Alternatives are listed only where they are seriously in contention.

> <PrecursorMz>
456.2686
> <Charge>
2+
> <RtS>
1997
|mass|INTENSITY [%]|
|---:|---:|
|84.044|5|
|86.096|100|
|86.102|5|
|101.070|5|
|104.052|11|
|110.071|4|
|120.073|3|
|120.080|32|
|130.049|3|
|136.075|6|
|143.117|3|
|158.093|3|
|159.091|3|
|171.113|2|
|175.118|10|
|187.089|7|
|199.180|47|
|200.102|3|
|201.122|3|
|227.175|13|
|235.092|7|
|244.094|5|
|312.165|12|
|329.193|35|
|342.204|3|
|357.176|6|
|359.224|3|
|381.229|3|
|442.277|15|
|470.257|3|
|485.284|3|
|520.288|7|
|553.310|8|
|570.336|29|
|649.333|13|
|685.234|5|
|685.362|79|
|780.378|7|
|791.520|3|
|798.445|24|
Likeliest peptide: ILDQIPGR 99%
Theoretical neutral mass: 910.5236 Da | Precursor error: -1.1 ppm | Explained intensity: 75% | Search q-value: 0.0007 | Precursor neutral mass: 910.523 Da | Stretches of unproven order: P6-G7
What each peak is:
| m/z | ion |
|---|---|
| 84.044 | Q-17 immonium |
| 86.096 | L/I immonium |
| 101.070 | Q immonium |
| 158.093 | y1-17 |
| 175.118 | y1 |
| 199.180 | a2 |
| 227.175 | b2 |
| 244.094 | internal-DQ |
| 312.165 | y3-17 |
| 329.193 | y3 |
| 342.204 | b3 |
| 357.176 | internal-LDQ |
| 442.277 | y4 |
| 470.257 | b4 |
| 553.310 | y5-17 |
| 570.336 | y5 |
| 685.362 | y6 |
| 798.445 | y7 |

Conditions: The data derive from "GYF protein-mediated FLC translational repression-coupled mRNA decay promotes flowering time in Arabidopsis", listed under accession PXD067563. The sample was taken from Arabidopsis thaliana. Sample details: material: seedlings; time: 1 week old; genotype: gyf-1 complemented with pGYF1-GYF1-GFP; treatment: GFP-Trap pull-down; extract: GFP-Trap immunoprecipitate, on-bead digest. The proteins had been digested by trypsin. Instrument = Orbitrap Eclipse; fragmentation = HCD.